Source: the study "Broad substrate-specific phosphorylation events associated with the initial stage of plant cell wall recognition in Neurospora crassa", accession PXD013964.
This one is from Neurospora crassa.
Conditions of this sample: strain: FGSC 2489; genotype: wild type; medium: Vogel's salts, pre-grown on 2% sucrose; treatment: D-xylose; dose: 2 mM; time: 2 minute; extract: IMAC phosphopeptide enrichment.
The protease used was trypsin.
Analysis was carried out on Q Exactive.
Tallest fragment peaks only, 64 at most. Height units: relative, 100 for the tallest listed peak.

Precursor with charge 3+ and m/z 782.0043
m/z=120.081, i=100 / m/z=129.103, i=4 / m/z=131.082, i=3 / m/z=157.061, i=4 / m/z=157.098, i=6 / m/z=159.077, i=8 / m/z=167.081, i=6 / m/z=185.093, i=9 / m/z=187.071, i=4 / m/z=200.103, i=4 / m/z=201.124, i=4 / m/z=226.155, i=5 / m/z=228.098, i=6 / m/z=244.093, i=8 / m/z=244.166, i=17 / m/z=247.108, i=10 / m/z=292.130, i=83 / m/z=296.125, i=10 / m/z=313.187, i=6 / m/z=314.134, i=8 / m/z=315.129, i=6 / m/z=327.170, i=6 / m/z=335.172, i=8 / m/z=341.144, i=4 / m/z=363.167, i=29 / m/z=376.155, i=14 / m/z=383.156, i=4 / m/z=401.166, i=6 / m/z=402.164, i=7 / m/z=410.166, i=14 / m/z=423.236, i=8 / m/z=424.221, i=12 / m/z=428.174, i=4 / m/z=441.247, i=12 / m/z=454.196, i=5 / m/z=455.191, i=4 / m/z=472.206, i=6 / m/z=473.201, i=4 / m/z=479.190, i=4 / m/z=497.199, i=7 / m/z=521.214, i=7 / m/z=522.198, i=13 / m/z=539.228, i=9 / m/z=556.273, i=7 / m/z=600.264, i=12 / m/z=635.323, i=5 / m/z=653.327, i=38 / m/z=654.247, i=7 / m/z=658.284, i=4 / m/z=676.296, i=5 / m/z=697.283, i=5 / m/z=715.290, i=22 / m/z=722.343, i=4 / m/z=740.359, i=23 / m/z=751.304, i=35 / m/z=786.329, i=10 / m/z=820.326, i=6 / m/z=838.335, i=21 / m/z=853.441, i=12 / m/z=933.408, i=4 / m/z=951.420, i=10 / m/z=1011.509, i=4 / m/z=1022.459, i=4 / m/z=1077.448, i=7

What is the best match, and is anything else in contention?
SGFAPSESAQDASSALSPDQS[Phospho]PK (very high, 99%)

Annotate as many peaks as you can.
120.081,F immonium
129.103,y1-H2O
131.082,internal SA-CO
157.098,y3-H3PO4^2
159.077,internal SA
167.081,internal PS-H2O
185.093,internal PS
187.071,internal DA
200.103,internal AQ
201.124,internal LS
226.155,y2-H2O
244.093,internal QD
244.166,y2
292.130,b3
296.125,internal PSE-H2O
313.187,y3-H3PO4
314.134,internal PSE
315.129,internal AQD
327.170,y6-H3PO4^2
335.172,a4
341.144,internal PDQ
363.167,b4
376.155,y6^2
401.166,internal PSES
402.164,internal SAQD
441.247,y4-H3PO4
472.206,internal PSESA
521.214,y4-H2O
522.198,y4-NH3
539.228,y4
556.273,y5-H3PO4
600.264,internal PSESAQ
653.327,y6-H3PO4
654.247,y5
658.284,b7-H2O
676.296,b7
740.359,y7-H3PO4
751.304,y6
820.326,y7-H2O
838.335,y7
853.441,y8-H3PO4
933.408,y8-H2O
951.420,y8
1011.509,y10-H3PO4
1022.459,y9
1077.448,b11

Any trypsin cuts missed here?
Count: 0.

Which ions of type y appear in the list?
y2, y4, y5, y6, y7, y8 and y9.